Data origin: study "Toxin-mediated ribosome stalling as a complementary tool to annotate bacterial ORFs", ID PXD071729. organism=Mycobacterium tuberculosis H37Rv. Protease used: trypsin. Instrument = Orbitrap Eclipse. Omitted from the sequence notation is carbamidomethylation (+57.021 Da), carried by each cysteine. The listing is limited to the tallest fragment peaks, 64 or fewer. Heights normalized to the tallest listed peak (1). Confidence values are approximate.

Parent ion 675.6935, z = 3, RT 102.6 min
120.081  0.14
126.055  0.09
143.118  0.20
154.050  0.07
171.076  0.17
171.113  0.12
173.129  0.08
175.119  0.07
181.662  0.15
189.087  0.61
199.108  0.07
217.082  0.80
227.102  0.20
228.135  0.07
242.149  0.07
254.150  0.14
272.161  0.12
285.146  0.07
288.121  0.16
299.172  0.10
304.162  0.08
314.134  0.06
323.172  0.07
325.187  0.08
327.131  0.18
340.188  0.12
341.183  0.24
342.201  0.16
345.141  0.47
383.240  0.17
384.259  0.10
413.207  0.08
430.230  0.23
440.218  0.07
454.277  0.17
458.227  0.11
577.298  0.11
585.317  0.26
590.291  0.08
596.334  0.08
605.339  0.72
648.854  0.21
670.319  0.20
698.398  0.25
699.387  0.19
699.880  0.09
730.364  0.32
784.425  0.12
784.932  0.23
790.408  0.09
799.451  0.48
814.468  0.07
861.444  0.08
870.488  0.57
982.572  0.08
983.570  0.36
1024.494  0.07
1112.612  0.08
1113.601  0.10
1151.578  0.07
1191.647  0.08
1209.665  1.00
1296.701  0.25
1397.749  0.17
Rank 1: SEAGIGLTSPELATLMAHVK
Probability correct: 99%
Mods: none
Theoretical neutral mass: 2024.0612 Da
Error: -1.3 ppm
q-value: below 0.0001
From protein: NAD-specific glutamate dehydrogenase (gdh, O53203)
Position in protein: 1274-1293
Species: Mycobacterium tuberculosis
Residues whose order the peaks leave open: S1-E2, G6-L7, H18-K20
Fragment annotation: 383.24 y3 | 454.28 y4 | 585.32 y5 | 698.40 y6 | 799.45 y7 | 870.49 y8 | 983.57 y9 | 1112.61 y10 | 1209.67 y11 | 605.34 y11 2+ | 1296.70 y12 | 648.85 y12 2+ | 1397.75 y13 | 699.39 y13 2+ | 784.43 y15 2+ | 217.08 b2 | 288.12 b3 | 345.14 b4 | 458.23 b5 | 1191.65 y11-H2O | 596.33 y11-H2O 2+ | 327.13 b4-H2O | 440.22 b5-H2O | 1024.49 b11-H2O | 189.09 a2 | 430.23 a5 | 143.12 int(GI-CO) | 171.11 int(GI) | 199.11 int(PE-CO) | 227.10 int(PE) | 228.14 int(GIG) | 242.15 int(AGI) | 254.15 int(GLT-H2O) | 272.16 int(GLT) | 299.17 int(AGIG) | 314.13 int(SPE) | 340.19 int(PEL)